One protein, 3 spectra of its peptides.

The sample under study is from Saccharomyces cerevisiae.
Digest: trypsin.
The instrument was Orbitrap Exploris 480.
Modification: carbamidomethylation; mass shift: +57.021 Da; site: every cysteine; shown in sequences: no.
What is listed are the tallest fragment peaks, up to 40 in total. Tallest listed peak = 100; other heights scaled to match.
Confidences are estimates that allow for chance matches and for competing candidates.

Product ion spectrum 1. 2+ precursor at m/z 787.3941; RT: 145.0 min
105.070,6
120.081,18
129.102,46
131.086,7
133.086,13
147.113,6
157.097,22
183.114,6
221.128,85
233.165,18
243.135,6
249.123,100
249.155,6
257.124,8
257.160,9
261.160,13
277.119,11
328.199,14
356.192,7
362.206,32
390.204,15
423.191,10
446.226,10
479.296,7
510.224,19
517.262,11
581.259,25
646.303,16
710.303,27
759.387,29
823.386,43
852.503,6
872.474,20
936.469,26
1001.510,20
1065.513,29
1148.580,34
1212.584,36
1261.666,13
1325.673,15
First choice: TFLFEILEASM(ox)EK
Confidence: 99%
Peak labels: 147.113 y_1, 423.191 y_3, 510.224 y_4, 581.259 y_5, 710.303 y_6, 823.386 y_7, 936.469 y_8, 1065.513 y_9, 1212.584 y_10, 1325.673 y_11, 249.123 b_2, 362.206 b_3, 129.102 y_1-H2O, 446.226 y_4-CH4SO, 517.262 y_5-CH4SO, 646.303 y_6-CH4SO, 759.387 y_7-CH4SO, 872.474 y_8-CH4SO, 1001.510 y_9-CH4SO, 1148.580 y_10-CH4SO, 1261.666 y_11-CH4SO, 221.128 a_2, 233.165 internal FL-CO, 243.135 internal EI, 261.160 internal FL, 277.119 internal FE, 390.204 internal LFE, 120.081 imm F

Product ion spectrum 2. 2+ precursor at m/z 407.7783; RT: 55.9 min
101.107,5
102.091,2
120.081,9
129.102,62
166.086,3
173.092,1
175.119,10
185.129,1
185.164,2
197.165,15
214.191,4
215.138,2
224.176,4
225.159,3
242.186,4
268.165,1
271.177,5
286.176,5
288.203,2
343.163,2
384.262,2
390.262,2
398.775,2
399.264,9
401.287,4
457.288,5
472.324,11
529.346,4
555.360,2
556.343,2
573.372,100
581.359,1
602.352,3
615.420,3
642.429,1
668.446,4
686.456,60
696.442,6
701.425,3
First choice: KITALIR
Confidence: 99%
Peak labels: 175.119 y_1, 288.203 y_2, 401.287 y_3, 472.324 y_4, 573.372 y_5, 686.456 y_6, 242.186 b_2, 271.177 y_2-NH3, 384.262 y_3-NH3, 555.360 y_5-H2O, 556.343 y_5-NH3, 668.446 y_6-H2O, 224.176 b_2-H2O, 225.159 b_2-NH3, 101.107 a_1, 214.191 a_2, 398.775 precursor-H2O++, 399.264 precursor-NH3++, 173.092 internal TA, 185.129 internal AL, 215.138 internal IT, 268.165 internal ITA-H2O, 286.176 internal ITA

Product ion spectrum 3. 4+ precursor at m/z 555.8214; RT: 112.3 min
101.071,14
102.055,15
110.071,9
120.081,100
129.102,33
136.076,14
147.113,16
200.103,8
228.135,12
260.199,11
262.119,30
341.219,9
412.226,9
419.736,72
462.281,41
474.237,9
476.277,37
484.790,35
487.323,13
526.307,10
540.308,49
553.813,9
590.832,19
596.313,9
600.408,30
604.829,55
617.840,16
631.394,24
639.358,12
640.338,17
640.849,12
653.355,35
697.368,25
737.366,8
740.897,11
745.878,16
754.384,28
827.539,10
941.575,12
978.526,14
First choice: ARRPSVGNIQEANNLLNIIK
Confidence: 99%
Peak labels: 147.113 y_1, 260.199 y_2, 487.323 y_4, 600.408 y_5, 827.539 y_7, 941.575 y_8, 419.736 b_8++, 476.277 b_9++, 540.308 b_10++, 604.829 b_11++, 640.338 b_12++, 697.368 b_13++, 754.384 b_14++, 129.102 y_1-H2O, 596.313 b_11-NH3++, 745.878 b_14-NH3++, 228.135 internal NI, 341.219 internal NLL, 101.071 imm Q, 102.055 imm E

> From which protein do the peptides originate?
Small ribosomal subunit protein bS1m (MRP51, Q02950).

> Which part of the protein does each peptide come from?
KITALIR (145-151), TFLFEILEASMEK (275-287), ARRPSVGNIQEANNLLNIIK (323-342).

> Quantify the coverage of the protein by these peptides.
Together they cover 40 out of 344 residues (12%).